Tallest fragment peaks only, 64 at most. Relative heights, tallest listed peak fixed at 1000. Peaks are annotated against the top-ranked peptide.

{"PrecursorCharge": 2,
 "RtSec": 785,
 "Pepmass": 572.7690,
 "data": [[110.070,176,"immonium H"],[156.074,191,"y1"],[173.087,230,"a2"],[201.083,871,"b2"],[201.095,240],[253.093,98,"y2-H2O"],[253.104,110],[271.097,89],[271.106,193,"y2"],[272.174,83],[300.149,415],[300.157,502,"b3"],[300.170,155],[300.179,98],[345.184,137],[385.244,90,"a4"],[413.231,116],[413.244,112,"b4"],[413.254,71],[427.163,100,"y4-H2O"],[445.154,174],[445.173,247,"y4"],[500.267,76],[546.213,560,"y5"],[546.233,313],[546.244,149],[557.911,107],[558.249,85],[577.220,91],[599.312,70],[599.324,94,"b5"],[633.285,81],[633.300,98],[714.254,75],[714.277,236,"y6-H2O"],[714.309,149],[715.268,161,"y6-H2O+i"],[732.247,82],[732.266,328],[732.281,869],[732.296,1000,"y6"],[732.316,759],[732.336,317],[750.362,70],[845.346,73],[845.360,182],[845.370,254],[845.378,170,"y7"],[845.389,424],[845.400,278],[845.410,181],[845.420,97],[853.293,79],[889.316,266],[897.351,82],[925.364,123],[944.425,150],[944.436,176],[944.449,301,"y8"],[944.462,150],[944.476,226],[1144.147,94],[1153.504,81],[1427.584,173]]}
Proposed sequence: AEVIWTSSDH, 99%
Mods: none; Monoisotopic mass: 1143.5197 Da; Error: +3.3 ppm; Matched intensity: 39%; Cleavages seen: 7 of 9; Protein match: Programmed cell death 1 ligand 1 (CD274, Q9NZQ7); Protein's organism: Homo sapiens

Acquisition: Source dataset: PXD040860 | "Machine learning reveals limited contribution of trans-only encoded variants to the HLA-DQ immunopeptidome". organism=Homo sapiens. The sample: run type: fraction series; strain: IHW09060; material: HLA-homozygous B lymphoblastoid cells; medium: RPMI with 15% fetal bovine serum and sodium pyruvate; extract: HLA-DQ-bound peptides (SPVL3 antibody affinity eluate); fraction: RP-HPLC fraction 18. Which protease was used? None; the peptides were measured undigested. MS/MS acquired on TripleTOF 5600.